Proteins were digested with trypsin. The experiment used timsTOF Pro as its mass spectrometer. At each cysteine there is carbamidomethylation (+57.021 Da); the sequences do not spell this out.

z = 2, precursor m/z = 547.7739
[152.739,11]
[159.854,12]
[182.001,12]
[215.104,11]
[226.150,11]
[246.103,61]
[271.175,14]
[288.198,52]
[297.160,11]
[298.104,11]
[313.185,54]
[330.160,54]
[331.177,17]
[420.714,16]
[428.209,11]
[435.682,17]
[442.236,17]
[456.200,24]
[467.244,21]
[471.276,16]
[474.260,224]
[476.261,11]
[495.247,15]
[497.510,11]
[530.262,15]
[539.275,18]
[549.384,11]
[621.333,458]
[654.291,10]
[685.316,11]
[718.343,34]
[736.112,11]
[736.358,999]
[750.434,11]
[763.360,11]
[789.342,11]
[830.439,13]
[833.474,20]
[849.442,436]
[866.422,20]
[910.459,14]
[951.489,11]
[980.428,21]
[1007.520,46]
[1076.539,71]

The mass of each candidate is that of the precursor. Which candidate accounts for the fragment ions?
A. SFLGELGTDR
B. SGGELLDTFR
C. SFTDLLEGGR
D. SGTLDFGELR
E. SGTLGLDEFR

Option D.

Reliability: 99%
Fragment annotation: b3 at 246.103, y2-NH3 at 271.175, y2 at 288.198, b5-H2O at 456.200, y8-NH3(2+) at 467.244, y4 at 474.260, y9-H2O(2+) at 495.247, y5 at 621.333, y6-H2O at 718.343, y6 at 736.358, b8-H2O at 789.342, y7 at 849.442, y9 at 1007.520